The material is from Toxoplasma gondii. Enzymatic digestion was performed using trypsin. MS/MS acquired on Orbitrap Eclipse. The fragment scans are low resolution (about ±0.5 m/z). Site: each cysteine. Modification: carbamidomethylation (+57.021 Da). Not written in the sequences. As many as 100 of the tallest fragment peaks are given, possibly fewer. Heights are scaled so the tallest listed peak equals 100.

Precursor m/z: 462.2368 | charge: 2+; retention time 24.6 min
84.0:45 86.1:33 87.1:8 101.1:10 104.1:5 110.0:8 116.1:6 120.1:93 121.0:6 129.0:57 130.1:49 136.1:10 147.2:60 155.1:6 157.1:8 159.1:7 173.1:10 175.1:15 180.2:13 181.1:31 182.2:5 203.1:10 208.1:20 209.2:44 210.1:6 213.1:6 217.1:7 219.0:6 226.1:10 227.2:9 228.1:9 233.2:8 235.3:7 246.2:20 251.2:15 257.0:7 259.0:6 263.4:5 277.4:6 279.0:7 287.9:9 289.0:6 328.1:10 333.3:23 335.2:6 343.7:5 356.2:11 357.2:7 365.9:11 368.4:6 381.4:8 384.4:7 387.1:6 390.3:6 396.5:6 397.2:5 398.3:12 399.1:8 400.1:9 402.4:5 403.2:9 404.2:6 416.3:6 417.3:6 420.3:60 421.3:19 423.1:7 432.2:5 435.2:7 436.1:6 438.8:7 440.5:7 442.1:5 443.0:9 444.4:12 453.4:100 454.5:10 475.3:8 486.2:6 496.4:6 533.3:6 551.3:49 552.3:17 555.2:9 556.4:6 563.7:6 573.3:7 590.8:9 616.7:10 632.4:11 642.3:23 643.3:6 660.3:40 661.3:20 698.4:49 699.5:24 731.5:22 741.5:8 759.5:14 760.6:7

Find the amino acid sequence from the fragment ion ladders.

Neutral precursor mass: 922.459 Da, from m/z 462.2368 at charge 2+.

y fragments, read from the C-terminus, starting with one water and one proton (19.018):
y1 147.2: +128.2 = K/Q
y2 246.2: +99.0 = V
y3 333.3: +87.1 = S
y4 420.3: +87.0 = S
y5 551.3: +131.0 = M
y6 698.4: +147.1 = F
Gap from the last y ion to MH+: 225.1 = a mass that would fit K/Q + P

Result: [225.1]FMSSV(K/Q), incomplete where a mass is shown.

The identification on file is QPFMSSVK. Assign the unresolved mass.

225.1 = QP (calculated 225.111)
Whole peptide: calculated 922.458 Da, measured 922.459.

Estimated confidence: 0.99
Identified fragments:
mz,ion
453.4,parent-H2O^2
120.1,imm F
420.3,y4
147.2,y1
698.4,y6
551.3,y5
209.2,b2-NH3
660.3,b6-H2O
699.5,y6 13C
333.3,y3
246.2,y2
208.1,b2-H2O
421.3,y4 13C
552.3,y5 13C
759.5,b7-H2O
398.3,y7^2
356.2,b3-NH3
101.1,a1
226.1,b2
573.3,b5-H2O
760.6,b7-H2O 13C
486.2,b4-H2O
104.1,imm M